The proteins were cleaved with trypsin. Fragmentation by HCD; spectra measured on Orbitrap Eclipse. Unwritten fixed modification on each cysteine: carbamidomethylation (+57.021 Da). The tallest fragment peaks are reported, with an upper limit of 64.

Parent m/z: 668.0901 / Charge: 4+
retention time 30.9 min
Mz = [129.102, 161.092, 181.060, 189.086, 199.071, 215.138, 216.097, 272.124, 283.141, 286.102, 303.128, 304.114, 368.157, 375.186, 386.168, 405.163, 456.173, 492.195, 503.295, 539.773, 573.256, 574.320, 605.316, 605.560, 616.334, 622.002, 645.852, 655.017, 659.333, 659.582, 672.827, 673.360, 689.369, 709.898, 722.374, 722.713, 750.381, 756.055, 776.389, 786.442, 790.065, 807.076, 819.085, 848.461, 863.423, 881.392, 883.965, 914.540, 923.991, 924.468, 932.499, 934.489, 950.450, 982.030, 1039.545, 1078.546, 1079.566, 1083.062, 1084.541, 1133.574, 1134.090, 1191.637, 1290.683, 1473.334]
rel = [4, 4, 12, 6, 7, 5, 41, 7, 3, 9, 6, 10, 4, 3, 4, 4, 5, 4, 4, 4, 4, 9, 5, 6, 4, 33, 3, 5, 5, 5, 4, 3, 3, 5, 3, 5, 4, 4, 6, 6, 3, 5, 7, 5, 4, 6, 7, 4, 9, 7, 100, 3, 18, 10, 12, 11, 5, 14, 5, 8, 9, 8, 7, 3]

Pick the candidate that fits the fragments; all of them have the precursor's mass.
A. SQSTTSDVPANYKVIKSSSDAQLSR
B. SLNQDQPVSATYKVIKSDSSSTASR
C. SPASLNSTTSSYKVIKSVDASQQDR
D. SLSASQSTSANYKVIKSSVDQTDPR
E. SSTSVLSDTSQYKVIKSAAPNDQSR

The answer is SQSTTSDVPANYKVIKSSSDAQLSR, option A. b and y ions matched: 25 for A, 0 for B, 3 for C, 0 for D and 2 for E.

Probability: 99%
Peak annotations: [(932.50, "y17++"), (216.10, "b2"), (622.00, "y17+++"), (950.45, "y9"), (1083.06, "y20++"), (1039.55, "y19++"), (1078.55, "y10"), (304.11, "int TSD"), (982.03, "y18++"), (923.99, "y17-NH3++"), (574.32, "y5"), (286.10, "b3-NH3"), (1133.57, "y21++"), (1191.64, "y11"), (1290.68, "y12"), (199.07, "b2-NH3"), (883.97, "y16++"), (303.13, "b3"), (189.09, "int ST"), (776.39, "y7"), (848.46, "y15++"), (655.02, "y18+++"), (722.71, "y20+++ 13C"), (709.90, "y13++"), (756.06, "y21+++"), (863.42, "y8"), (503.30, "y4"), (405.16, "int TTSD"), (161.09, "int ST-CO"), (539.77, "y10++"), (386.17, "b4-H2O"), (673.36, "int PANYKV"), (722.37, "y20+++"), (283.14, "int PAN"), (645.85, "y12++"), (689.37, "y6")]